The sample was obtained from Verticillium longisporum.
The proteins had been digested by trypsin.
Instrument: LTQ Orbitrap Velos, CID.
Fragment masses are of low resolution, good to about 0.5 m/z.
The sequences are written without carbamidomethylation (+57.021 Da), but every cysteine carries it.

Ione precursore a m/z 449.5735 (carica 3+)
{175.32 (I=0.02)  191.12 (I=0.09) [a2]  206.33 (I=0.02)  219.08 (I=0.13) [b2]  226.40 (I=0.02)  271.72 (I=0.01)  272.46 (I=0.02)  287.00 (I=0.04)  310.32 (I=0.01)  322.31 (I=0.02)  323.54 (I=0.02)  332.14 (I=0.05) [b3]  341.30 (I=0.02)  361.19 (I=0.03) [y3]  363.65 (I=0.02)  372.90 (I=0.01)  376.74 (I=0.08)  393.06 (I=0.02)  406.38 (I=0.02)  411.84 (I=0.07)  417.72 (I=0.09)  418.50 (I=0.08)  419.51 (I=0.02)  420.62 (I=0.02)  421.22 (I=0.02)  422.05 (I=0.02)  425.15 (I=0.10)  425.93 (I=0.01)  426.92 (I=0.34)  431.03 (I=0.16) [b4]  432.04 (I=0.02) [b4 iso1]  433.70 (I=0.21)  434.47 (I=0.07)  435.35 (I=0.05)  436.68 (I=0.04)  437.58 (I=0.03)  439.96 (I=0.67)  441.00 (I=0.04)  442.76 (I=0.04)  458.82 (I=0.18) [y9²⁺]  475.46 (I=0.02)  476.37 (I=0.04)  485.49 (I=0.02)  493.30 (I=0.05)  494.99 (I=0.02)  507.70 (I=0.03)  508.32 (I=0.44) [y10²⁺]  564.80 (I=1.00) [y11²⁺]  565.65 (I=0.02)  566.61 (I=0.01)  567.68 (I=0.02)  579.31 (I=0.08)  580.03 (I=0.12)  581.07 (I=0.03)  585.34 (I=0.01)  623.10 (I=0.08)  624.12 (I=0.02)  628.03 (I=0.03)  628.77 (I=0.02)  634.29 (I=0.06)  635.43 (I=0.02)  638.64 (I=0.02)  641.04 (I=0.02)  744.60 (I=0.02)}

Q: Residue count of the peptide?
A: The peptide is 13 residues long.

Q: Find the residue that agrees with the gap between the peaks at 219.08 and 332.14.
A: The residue matching the gap of 113.06 is leucine or isoleucine (L/I), residue mass 113.08.

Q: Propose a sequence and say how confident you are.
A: AFIVGDASKPADR - confident, 99%

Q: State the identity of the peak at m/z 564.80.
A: Ion y11²⁺ is the peak at m/z 564.80: the last 11 residues (IVGDASKPADR), charge 2+.

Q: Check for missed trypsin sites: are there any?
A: No missed sites.